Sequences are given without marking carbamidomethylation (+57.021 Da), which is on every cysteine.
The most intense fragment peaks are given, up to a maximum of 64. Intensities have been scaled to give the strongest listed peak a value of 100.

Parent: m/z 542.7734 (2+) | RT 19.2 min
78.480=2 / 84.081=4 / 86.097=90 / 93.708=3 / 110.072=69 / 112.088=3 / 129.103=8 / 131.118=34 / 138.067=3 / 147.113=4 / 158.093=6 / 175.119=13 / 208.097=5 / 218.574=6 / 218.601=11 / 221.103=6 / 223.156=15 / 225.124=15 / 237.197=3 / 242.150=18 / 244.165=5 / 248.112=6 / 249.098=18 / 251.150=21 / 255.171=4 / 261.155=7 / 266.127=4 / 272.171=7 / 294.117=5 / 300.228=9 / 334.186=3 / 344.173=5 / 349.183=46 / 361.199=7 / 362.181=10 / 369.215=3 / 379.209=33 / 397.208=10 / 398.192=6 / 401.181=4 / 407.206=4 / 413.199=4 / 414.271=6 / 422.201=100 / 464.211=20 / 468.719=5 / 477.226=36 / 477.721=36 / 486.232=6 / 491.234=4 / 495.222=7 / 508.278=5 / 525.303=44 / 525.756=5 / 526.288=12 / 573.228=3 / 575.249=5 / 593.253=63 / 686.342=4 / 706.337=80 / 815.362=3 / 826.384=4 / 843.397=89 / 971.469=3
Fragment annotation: y1 +R (175.119) | y3 +SS (349.183) | y4 +D (464.211) | y5 +E (593.253) | y6 +L (706.337) | y7 +H (843.397) | y7^2+ (422.201) | y8^2+ +Q (486.232) | b2 +IQ (242.150) | b3 +H (379.209) | y1-NH3 (158.093) | y7-H2O^2+ (413.199) | y8-H2O^2+ (477.226) | y8-NH3^2+ (477.721) | b2-NH3 (225.124) | b3-H2O (361.199) | b3-NH3 (362.181) | HL-CO internal (223.156) | HL internal (251.150) | QH internal (266.127) | HLED internal (495.222) | L/I immonium (86.097) | H immonium (110.072) | R-NH3 immonium (112.088)
Proposed peptide: IQHLEDSSR
Certainty: 0.99
Mods: none
Monoisotopic mass: 1083.5309 Da
Residues whose order the peaks leave open: none

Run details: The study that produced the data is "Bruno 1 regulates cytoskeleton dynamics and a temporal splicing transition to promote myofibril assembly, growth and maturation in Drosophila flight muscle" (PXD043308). This sample is of Drosophila melanogaster origin. Conditions of this sample: material: flight muscle. The sample was digested using trypsin. Acquisition: HCD on Q Exactive HF.